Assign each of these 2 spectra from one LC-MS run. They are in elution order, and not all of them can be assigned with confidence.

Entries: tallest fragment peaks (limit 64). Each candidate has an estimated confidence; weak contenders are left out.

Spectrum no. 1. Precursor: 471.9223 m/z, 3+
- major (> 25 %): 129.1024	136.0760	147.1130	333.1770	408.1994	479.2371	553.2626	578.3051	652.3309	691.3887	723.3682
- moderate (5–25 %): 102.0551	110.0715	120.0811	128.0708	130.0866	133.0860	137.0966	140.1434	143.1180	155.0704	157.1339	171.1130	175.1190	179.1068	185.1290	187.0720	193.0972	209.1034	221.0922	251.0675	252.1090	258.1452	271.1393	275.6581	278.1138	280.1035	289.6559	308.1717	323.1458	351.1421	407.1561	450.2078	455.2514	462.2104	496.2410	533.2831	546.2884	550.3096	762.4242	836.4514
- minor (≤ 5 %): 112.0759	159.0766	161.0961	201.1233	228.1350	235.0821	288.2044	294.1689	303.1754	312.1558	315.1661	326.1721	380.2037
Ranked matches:
#1 (+57.02)-VNHAVLAVGYGEK [0.65]
#2 VNH(+57.02)AVLAVGYGEK [0.05]
Peak labels (top candidate):
mz,ion
102.0551,immonium E
110.0715,immonium H
129.1024,a(1)
130.0866,y(1)-NH3
136.0760,immonium Y
143.1180,AV-CO internal
147.1130,y(1)
157.1339,LA-CO internal
159.0766,GE-CO internal
171.1130,AV internal
185.1290,LA internal
187.0720,GE internal
193.0972,GY-CO internal
209.1034,HA internal
221.0922,GY internal
228.1350,AVG internal
252.1090,NH internal
258.1452,y(2)-H2O
271.1393,b(2)
278.1138,GYG internal
289.6559,b(5)(2+)
308.1717,HAV internal
315.1661,y(3)-H2O
323.1458,NHA internal
333.1770,y(3)
380.2037,a(3)
407.1561,GYGE internal
408.1994,b(3)
462.2104,b(4)-NH3
479.2371,b(4)
496.2410,y(4)
550.3096,a(5)
553.2626,y(5)
578.3051,b(5)
652.3309,y(6)
691.3887,b(6)
723.3682,y(7)
762.4242,b(7)
836.4514,y(8)

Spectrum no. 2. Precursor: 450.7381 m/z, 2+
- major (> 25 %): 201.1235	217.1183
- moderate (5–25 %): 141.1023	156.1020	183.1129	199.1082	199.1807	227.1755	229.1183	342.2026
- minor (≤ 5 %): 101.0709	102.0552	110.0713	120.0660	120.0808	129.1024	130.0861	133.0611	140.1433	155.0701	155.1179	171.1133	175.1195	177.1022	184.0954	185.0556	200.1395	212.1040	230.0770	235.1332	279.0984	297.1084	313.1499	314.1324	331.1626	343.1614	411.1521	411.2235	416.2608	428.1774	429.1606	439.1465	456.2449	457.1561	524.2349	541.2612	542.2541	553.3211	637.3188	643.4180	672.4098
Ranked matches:
#1 DIILDNPT [0.98]
Precursor mass error: +1.8 ppm | From protein: Protein-glutamine gamma-glutamyltransferase E (TGM3, Q08188) | Position in protein: 589-596
Peak labels:
mz,ion
102.0552,y(1)-H2O
120.0660,y(1)
199.1082,y(2)-H2O
199.1807,II-CO internal
201.1235,a(2)
212.1040,NP internal
217.1183,y(2)
227.1755,II internal
229.1183,b(2)
230.0770,DN internal
313.1499,y(3)-H2O
314.1324,y(3)-NH3
331.1626,y(3)
342.2026,b(3)
343.1614,LDN internal
428.1774,y(4)-H2O
429.1606,y(4)-NH3
456.2449,ILDN internal
541.2612,y(5)-H2O

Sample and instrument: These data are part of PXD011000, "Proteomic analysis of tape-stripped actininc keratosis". Source species: Homo sapiens. The study evaluates tape stripping of the stratum corneum as a non-invasive way to profile the skin proteome in actinic keratosis. Tape strips from lesional and normal skin of five patients were analysed by label-free LC-MS/MS, each in two technical replicate injections. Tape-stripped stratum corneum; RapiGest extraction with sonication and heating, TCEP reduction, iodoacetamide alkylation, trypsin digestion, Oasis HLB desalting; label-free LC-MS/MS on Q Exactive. Experimental condition: material: skin stratum corneum (tape strip); clinical group: normal skin. The enzyme used for digestion was trypsin. For these measurements the instrument was Q Exactive and fragmentation was done by HCD.